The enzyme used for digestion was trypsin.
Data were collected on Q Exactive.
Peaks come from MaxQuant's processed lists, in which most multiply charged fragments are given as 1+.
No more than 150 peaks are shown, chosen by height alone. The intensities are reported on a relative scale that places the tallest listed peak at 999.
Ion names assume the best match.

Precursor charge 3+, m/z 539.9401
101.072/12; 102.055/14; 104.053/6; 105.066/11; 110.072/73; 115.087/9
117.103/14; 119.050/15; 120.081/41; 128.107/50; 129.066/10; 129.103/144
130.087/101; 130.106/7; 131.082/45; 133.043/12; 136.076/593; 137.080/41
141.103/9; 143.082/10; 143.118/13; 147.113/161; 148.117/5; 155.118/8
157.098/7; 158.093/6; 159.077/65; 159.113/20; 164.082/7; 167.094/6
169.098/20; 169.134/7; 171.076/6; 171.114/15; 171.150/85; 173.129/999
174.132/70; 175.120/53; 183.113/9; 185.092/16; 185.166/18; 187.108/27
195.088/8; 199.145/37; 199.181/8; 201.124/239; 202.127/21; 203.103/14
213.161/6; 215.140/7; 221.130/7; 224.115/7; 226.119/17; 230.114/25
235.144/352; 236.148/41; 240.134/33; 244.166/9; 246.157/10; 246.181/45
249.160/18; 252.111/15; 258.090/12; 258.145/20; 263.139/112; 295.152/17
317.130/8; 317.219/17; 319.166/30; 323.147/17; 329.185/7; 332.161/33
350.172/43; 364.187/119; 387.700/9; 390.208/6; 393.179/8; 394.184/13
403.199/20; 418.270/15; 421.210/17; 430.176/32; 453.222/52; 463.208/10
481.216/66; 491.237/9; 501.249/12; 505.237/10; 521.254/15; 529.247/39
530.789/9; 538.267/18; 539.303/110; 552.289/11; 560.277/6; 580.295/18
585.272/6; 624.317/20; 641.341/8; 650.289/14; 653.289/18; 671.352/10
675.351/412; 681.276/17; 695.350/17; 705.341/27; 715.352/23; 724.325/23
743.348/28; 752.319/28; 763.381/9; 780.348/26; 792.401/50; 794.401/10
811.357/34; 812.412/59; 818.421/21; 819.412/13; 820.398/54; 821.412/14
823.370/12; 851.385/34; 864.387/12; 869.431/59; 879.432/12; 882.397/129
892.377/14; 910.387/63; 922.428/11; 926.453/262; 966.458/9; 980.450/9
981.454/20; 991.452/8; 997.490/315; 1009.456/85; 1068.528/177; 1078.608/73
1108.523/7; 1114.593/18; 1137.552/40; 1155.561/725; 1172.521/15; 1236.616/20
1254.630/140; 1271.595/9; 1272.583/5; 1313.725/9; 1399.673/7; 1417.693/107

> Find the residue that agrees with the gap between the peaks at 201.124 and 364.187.
The interval measures 163.063 and matches tyrosine (Y), residue mass 163.063.

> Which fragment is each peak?
147.113 y1 | 246.181 y2 | 317.219 y3 | 159.113 y3++ | 418.270 y4 | 675.351 y6 | 812.412 y7 | 869.431 y8 | 926.453 y9 | 997.490 y10 | 1068.528 y11 | 1155.561 y12 | 1254.630 y13 | 1417.693 y14 | 201.124 b2 | 364.187 b3 | 129.103 y1-H2O | 130.087 y1-NH3 | 794.401 y7-H2O | 1137.552 y12-H2O | 1236.616 y13-H2O | 1399.673 y14-H2O | 183.113 b2-H2O | 173.129 a2 | 101.072 internal AG-CO | 115.087 internal AA-CO | 129.066 internal AG | 131.082 internal SA-CO | 143.082 internal AA | 143.118 internal AV-CO | 159.077 internal SA | 167.094 internal GH-CO | 169.098 internal VS-H2O | 171.114 internal AV | 187.108 internal VS | 195.088 internal GH | 230.114 internal SAA | 235.144 internal YV-CO | 240.134 internal VSA-H2O | 252.111 internal GGH | 258.090 internal PC(+57.02) | 258.145 internal VSA | 263.139 internal YV | 323.147 internal AGGH | 329.185 internal VSAA | 332.161 internal YVS-H2O | 350.172 internal YVS | 421.210 internal YVSA | 430.176 internal PC(+57.02)TA | 529.247 internal PC(+57.02)TAV | 110.072 Imm-H | 133.043 Imm-C(cam) | 136.076 Imm-Y | 130.106 y1-H2O iso1 | 137.080 Imm-Y iso1 | 148.117 y1 iso1 | 174.132 a2 iso1 | 202.127 b2 iso1 | 236.148 internal YV-CO iso1

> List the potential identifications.
  SIYVSAAGGHPC(+57.02)TAVK [99%]

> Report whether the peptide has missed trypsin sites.
None were missed.

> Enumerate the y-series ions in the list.
y1, y2, y3, y4, y6, y7, y8, y9, y10, y11, y12, y13 and y14.

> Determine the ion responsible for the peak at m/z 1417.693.
The signal at m/z 1417.693 corresponds to y14, namely the last 14 residues (YVSAAGGHPCTAVK), charge 1+.